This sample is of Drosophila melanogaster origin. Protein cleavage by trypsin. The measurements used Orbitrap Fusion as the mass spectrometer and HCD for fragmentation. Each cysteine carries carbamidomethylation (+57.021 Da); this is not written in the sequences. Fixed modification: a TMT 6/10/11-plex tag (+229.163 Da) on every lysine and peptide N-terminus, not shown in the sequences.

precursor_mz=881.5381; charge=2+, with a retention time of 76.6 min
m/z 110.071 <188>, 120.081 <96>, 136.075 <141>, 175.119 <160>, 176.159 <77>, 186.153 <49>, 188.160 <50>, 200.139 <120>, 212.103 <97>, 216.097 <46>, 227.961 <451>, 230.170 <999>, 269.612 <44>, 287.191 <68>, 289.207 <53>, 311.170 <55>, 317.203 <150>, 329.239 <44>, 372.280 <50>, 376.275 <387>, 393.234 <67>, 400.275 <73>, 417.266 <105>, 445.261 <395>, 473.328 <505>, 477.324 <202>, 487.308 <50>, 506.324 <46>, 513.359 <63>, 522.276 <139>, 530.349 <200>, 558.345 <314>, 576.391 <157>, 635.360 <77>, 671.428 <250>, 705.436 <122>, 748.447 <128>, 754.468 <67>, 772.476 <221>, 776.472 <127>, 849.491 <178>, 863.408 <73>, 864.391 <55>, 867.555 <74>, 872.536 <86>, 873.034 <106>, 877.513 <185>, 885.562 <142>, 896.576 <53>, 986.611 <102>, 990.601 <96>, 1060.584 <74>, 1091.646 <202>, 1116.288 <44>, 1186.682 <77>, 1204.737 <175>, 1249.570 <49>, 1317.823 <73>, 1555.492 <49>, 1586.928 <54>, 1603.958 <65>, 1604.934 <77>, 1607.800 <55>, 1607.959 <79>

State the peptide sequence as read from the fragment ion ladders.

Precursor (2+) at m/z 881.5381: neutral mass 1761.062 Da.

We read the y series from the C-terminus, starting from water plus a proton (19.018):
y1 376.275: +357.257 = K(+229.16)
y2 477.324: +101.049 = T
y3 576.391: +99.067 = V
y4 705.436: +129.045 = E
y5 776.472: +71.036 = A
y6 877.513: +101.041 = T
y7 990.601: +113.088 = L/I
y8 1091.646: +101.045 = T
y9 1204.737: +113.091 = L/I
y10 1317.823: +113.086 = L/I
From the end of the y ladder to the whole peptide (MH+): 444.25 = a gap consistent with N + T, or Q + S, after taking off the terminal +229.16

b ions read from the N-terminal end; the starting point is a proton (1.007):
b1 317.203: +316.196 = S with the terminal +229.16
b2 445.261: +128.058 = Q
b3 558.345: +113.084 = L/I
b4 671.428: +113.083 = L/I
b5 772.476: +101.048 = T
b6 885.562: +113.086 = L/I
b7 986.611: +101.049 = T
b9 1186.682: +200.071 = a gap consistent with A + E
Going from the last b ion to the whole peptide (MH+ minus water): 557.38 = a stretch that the mass alone does not identify

This spectrum was matched to SQILTLTAEVTK, which has a computed mass of 1761.065 Da. Note that the steps do not separate L from I.

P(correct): 0.99
Annotation: 230.170 whole tag, 289.207 a1, 317.203 b1, 376.275 y1, 417.266 a2, 445.261 b2, 477.324 y2, 530.349 a3, 558.345 b3, 576.391 y3, 671.428 b4, 705.436 y4, 754.468 b5-H2O, 772.476 b5, 776.472 y5, 867.555 b6-H2O, 872.536 precursor-H2O²⁺, 873.034 precursor-NH3²⁺, 877.513 y6, 885.562 b6, 986.611 b7, 990.601 y7, 1091.646 y8, 1186.682 b9, 1204.737 y9, 1317.823 y10